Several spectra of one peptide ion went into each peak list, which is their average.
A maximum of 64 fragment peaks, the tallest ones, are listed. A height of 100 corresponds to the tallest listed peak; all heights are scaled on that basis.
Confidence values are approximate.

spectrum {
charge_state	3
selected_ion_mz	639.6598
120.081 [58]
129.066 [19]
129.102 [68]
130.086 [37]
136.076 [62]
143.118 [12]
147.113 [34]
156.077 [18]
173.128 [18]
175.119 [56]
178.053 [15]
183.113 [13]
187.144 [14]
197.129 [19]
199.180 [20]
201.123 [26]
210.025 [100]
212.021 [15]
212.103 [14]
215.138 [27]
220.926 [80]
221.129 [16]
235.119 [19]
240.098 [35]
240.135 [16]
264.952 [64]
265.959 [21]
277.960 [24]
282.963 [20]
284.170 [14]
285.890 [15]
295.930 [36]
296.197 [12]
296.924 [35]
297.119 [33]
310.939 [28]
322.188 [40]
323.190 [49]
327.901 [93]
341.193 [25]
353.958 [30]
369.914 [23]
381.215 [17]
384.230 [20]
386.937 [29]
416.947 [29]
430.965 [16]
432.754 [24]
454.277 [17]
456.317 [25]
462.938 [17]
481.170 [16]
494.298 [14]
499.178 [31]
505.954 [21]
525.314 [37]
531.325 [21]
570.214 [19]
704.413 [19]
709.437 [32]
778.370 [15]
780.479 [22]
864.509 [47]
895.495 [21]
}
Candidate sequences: {"GIC(cam)YKQQGSDAALALGHK": "fairly confident"}
Molecular formula: C82H133N25O26S
Bond coverage: 8 of 17
What each peak is:
147.113 y1+
284.170 y2+
341.193 y3+
454.277 y4+
525.314 y5+
709.437 y7+
780.479 y8+
895.495 y9+
129.102 y1-H2O+
130.086 y1-NH3+
143.118 a2+
136.076 immonium Y

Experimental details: Sample origin: Escherichia coli. Frag. method: HCD.